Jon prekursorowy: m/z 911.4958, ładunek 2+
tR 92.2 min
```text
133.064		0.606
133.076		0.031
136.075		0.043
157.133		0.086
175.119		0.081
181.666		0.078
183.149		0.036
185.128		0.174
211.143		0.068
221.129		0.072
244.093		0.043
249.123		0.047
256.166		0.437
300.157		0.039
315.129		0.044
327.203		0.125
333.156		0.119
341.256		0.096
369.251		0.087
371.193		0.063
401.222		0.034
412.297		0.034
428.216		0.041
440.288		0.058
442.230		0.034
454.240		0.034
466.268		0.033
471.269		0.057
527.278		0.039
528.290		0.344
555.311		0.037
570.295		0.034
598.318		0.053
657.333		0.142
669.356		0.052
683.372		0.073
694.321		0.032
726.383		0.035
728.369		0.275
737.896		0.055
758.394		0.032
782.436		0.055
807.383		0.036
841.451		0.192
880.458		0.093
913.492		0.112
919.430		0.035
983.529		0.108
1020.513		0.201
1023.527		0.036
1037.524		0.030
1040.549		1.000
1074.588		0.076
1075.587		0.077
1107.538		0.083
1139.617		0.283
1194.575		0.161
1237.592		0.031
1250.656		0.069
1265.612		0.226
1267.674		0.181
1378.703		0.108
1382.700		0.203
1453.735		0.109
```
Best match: LAALADQVGAALAEGPAQR
Estimated confidence: almost certain, 99%
PTMs: none
Chemical formula: C78H132N24O26
Precursor mass error: +1.4 ppm
Intensity explained: 62%
From protein: UDP-N-acetylmuramoyl-L-alanyl-D-glutamate--2,6-diaminopimelate ligase (murE, P9WJL3)
Residues: 36-54
Residues whose order the peaks leave open: L1-A2, P16-Q18
Annotation: 157.133 = a2, 175.119 = y1, 185.128 = b2, 244.093 = int. DQ, 256.166 = b3, 300.157 = int. LAD, 315.129 = int. ADQ, 327.203 = int. AALA, 341.256 = a4, 369.251 = b4, 371.193 = int. ALAD, 428.216 = int. LADQ, 440.288 = b5, 454.240 = y4-NH3, 471.269 = y4, 528.290 = y5, 555.311 = b6, 657.333 = y6, 683.372 = b7, 728.369 = y7, 782.436 = b8, 841.451 = y8, 983.529 = y10, 1023.527 = y11-NH3, 1040.549 = y11, 1139.617 = y12, 1250.656 = y13-NH3, 1267.674 = y13, 1382.700 = y14, 1453.735 = y15
Probably co-isolated: FGQIIASSPGAFGESLSR, charge 2, m/z 912.47; its peaks: 333.156 = b3, 1020.513 = y10, 1107.538 = y11, 1194.575 = y12, 1265.612 = y13, 1378.703 = y14

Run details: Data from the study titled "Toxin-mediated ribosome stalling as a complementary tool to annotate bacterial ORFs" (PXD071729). The material is from Mycobacterium tuberculosis H37Rv. Proteins were proteolysed with trypsin. Instrument: Orbitrap Eclipse.